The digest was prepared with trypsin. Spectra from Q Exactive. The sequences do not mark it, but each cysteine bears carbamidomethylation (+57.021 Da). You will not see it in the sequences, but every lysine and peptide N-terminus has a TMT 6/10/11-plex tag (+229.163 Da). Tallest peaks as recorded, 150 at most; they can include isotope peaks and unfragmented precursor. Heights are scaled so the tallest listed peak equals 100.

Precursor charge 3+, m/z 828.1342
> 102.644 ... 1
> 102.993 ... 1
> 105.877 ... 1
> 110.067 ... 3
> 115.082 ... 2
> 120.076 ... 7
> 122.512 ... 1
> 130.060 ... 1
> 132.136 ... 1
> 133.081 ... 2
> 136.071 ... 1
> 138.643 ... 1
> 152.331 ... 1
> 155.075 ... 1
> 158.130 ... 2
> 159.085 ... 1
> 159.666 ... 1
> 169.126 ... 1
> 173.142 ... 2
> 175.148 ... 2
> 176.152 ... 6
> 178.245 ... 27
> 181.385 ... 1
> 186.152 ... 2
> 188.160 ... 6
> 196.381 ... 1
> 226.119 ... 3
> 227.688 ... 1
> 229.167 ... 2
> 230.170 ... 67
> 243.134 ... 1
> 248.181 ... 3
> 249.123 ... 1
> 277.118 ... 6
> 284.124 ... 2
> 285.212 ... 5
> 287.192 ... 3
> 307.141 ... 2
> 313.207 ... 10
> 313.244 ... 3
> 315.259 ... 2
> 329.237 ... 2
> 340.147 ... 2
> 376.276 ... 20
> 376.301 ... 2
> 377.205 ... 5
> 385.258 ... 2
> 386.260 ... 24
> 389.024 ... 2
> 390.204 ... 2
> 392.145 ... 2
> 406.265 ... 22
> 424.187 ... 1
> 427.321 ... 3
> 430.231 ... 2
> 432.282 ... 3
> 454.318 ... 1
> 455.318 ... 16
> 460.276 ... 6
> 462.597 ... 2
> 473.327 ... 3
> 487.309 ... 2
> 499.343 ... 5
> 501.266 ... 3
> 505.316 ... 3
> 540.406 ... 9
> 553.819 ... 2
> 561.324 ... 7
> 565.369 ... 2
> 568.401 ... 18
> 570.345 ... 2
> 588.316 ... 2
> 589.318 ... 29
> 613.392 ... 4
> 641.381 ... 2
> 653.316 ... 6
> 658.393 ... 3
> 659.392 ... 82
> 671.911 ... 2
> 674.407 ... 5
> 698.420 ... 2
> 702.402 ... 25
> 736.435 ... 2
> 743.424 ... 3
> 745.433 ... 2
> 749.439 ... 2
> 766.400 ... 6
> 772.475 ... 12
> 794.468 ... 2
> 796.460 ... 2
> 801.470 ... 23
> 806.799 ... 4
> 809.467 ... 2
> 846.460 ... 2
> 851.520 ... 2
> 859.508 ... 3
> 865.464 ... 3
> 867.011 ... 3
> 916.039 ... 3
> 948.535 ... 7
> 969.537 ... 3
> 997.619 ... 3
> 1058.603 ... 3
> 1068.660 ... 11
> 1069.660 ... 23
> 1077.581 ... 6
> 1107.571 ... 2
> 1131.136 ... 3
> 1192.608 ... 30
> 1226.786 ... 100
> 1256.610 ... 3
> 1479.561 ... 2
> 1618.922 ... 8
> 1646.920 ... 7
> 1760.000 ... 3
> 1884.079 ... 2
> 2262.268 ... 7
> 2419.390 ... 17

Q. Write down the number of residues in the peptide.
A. 15 residues long.

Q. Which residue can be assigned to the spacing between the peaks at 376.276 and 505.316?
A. The two peaks differ by 129.040; this matches glutamate (E), residue mass 129.043.

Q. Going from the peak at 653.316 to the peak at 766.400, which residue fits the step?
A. Taking the difference yields 113.084, in agreement with leucine or isoleucine (L/I), residue mass 113.084.

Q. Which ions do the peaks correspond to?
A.
whole tag 230.170
internal PGE 284.124
y1+ 376.276
b1+ 377.205
internal FEI 390.204
internal FED 392.145
b2-CH4SO+ 460.276
y2-H2O+ 487.309
y2+ 505.316
y6++ 565.369
internal PKI 568.401
internal DPK 570.345
b3-CH4SO+ 589.318
y4-H2O+ 641.381
b3+ 653.316
y4+ 659.392
b4-CH4SO+ 702.402
b4+ 766.400
y5+ 772.475
b5-CH4SO+ 801.470
precursor-CH4SO+++ 806.799
y10++ 809.467
internal PKIPGE 851.520
b5+ 865.464
b6-CH4SO+ 948.535
b7-CH4SO+ 1077.581
b8-CH4SO+ 1192.608
y7+ 1226.786
b8+ 1256.610
b10-CH4SO+ 1646.920
b11-CH4SO+ 1760.000

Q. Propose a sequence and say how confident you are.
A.
1) M(+15.99)FEIVFEDPKIPGEK (almost certain, 99%)